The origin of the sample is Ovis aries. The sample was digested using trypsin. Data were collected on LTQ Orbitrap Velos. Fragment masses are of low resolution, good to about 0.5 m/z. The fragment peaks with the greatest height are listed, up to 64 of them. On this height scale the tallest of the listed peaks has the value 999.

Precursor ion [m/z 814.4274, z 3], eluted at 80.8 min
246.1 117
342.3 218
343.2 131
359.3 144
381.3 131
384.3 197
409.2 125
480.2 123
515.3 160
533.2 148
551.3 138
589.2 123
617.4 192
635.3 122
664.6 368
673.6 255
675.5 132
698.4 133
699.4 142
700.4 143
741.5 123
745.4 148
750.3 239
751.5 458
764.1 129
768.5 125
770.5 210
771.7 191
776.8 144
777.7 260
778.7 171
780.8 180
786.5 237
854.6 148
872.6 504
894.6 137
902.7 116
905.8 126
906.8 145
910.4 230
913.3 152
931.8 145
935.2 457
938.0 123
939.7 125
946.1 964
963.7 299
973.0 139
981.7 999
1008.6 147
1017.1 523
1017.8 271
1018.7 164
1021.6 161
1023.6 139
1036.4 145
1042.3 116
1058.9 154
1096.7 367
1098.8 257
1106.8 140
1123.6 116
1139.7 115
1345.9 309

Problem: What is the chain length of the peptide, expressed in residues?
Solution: 22 amino acid residues.

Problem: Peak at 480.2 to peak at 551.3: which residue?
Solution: They sit 71.1 apart, and that matches alanine (A) (residue mass 71.0).

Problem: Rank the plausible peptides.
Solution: SSAYAAFQNRPPSTWLTAFVVK - 0.99

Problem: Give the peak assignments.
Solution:
y6: 664.6
y7: 777.7
y8: 963.7
y12: 1345.9
y12 2+: 673.6
y13 2+: 751.5
y15 2+: 872.6
y16 2+: 946.1
y17 2+: 981.7
y18 2+: 1017.1
b5: 480.2
b6: 551.3
b7: 698.4
b10: 1096.7
a4: 381.3
b20 2+ or y19 2+: 1098.8

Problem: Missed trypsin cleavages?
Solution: It has none.

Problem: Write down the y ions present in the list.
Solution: y6, y7, y8, y12, y13, y15, y16, y17 and y18.

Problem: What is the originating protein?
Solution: Uncharacterized protein (LOC114114921, A0AC11BZ43), residues 1062 to 1083; the same sequence is also encoded elsewhere (other genes: 1).